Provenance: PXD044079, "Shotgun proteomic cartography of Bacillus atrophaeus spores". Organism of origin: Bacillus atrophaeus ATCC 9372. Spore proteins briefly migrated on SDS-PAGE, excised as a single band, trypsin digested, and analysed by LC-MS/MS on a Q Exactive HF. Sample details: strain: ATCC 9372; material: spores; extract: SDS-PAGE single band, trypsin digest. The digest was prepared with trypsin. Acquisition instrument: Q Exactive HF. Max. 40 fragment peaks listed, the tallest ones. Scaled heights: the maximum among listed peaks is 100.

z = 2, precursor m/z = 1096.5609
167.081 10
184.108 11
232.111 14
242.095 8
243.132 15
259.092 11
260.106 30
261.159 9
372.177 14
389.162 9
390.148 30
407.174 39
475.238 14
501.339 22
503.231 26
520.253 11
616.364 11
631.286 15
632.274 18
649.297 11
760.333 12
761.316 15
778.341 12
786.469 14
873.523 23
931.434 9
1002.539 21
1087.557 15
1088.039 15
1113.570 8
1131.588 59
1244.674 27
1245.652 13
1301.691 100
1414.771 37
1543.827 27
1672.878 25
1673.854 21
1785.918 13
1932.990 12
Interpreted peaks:
y12: 1301.691
y10: 1131.588
b3: 407.174
y13: 1414.771
b3-17: 390.148
b2: 260.106
y11: 1244.674
y14: 1543.827
b4-17: 503.231
y15: 1672.878
y4: 501.339
y9: 1002.539
b5-17: 632.274
b6-17: 761.316
prec-18^2: 1087.557
b5-18: 631.286
internal-LE: 243.132
prec-17^2: 1088.039
internal-LEE: 372.177
a2: 232.111
y7: 786.469
y16: 1785.918
b6: 778.341
y17: 1932.990
b6-18: 760.333
internal-EE: 259.092
y5: 616.364
b4: 520.253
b5: 649.297
b3-18: 389.162
b8-17: 931.434
internal-FL: 261.159
b2-18: 242.095
y10-18: 1113.570
Top hit: QMFLEELGIEESGLDQLIK (confidence 99%)
Modified residues: none; Error: -0.5 ppm; Share of listed intensity explained: 89%; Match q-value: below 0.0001; Protein's organism: Bacillus atrophaeus; Neutral mass: 2191.107 Da